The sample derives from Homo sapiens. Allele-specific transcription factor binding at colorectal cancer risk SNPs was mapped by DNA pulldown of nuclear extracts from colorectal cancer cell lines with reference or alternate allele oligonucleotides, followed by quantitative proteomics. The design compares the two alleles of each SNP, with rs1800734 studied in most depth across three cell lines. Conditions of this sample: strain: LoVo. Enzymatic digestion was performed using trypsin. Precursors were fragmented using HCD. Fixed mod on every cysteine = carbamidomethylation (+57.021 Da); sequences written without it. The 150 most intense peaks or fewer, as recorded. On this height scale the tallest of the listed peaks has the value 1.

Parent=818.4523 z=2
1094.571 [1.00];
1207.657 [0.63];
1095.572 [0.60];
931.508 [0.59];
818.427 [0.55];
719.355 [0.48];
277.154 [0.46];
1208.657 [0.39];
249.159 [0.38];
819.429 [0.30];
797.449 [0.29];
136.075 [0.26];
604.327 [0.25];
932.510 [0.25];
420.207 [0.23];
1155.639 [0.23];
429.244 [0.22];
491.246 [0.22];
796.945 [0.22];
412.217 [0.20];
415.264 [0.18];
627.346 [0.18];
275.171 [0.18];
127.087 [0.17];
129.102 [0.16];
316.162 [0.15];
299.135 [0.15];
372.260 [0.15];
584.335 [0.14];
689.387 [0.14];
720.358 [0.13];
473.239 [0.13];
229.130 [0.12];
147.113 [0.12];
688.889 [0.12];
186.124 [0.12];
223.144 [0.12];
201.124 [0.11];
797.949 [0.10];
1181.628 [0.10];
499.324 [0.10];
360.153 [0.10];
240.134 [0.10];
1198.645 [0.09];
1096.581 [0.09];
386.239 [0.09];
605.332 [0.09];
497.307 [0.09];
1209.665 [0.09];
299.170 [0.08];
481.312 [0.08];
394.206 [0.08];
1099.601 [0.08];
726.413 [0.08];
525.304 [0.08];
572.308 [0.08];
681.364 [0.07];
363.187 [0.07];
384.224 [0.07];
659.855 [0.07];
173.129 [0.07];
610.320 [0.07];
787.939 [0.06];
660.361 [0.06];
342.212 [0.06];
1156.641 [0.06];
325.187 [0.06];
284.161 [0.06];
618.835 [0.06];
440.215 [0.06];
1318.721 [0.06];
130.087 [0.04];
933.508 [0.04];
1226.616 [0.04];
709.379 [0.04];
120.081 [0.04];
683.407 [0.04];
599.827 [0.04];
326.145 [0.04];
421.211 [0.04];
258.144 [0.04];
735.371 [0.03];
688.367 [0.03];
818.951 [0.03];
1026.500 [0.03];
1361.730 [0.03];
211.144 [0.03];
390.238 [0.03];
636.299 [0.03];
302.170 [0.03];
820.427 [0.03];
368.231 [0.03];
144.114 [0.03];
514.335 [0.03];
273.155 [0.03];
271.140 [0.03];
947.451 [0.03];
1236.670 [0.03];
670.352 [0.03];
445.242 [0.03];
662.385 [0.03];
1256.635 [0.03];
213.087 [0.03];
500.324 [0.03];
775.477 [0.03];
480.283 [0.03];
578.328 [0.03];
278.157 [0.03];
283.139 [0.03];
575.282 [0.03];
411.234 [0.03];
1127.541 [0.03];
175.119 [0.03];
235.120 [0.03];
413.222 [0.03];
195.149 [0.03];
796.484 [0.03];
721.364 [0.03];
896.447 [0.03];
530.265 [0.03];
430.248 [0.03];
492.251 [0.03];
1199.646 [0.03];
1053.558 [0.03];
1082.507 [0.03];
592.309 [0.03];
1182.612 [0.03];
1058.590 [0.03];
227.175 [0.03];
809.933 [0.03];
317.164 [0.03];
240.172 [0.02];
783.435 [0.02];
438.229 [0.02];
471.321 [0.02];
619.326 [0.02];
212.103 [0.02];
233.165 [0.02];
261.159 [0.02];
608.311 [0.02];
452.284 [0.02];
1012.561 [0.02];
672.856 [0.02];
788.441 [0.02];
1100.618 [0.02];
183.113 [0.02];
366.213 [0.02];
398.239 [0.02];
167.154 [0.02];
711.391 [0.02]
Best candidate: LSGK(+43.01)LYLVDLAGSEK [moderate] / (+43.01)-LSGKLYLVDLAGSEK [very low]
The site of the modification is ambiguous.
Precursor neutral mass: 1634.890 Da
Assignments (best match): 129.102 (y(1)-H2O+) | 130.087 (y(1)-NH3+) | 136.075 (imm(Y)) | 147.113 (y(1)+) | 173.129 (a(2)+) | 183.113 (b(2)-H2O+) | 201.124 (b(2)+) | 229.130 (internal GK(+43.01)) | 240.134 (b(3)-H2O+) | 249.159 (internal LY-CO) | 258.144 (b(3)+) | 277.154 (internal LY) | 278.157 (internal LY isotope) | 316.162 (internal SGK(+43.01)) | 317.164 (internal SGK(+43.01) isotope) | 342.212 (internal GK(+43.01)L) | 363.187 (y(3)+) | 390.238 (internal LYL) | 411.234 (b(4)-H2O+) | 412.217 (b(4)-NH3+) | 413.222 (b(4)-NH3+ isotope) | 420.207 (y(4)+) | 421.211 (y(4)+ isotope) | 429.244 (b(4)+) | 430.248 (b(4)+ isotope) | 473.239 (y(5)-H2O+) | 491.246 (y(5)+) | 492.251 (y(5)+ isotope) | 525.304 (b(5)-NH3+) | 604.327 (y(6)+) | 605.332 (y(6)+ isotope) | 681.364 (y(12)-NH3++) | 688.367 (b(6)-NH3+) | 709.379 (y(13)-H2O++) | 719.355 (y(7)+) | 720.358 (y(7)+ isotope) | 721.364 (y(7)+ 2nd isotope) | 809.933 (prec-NH3++) | 931.508 (y(9)+) | 932.510 (y(9)+ isotope) | 933.508 (y(9)+ 2nd isotope) | 1094.571 (y(10)+) | 1095.572 (y(10)+ isotope) | 1096.581 (y(10)+ 2nd isotope) | 1207.657 (y(11)+) | 1208.657 (y(11)+ isotope) | 1209.665 (y(11)+ 2nd isotope) | 1361.730 (y(12)-NH3+)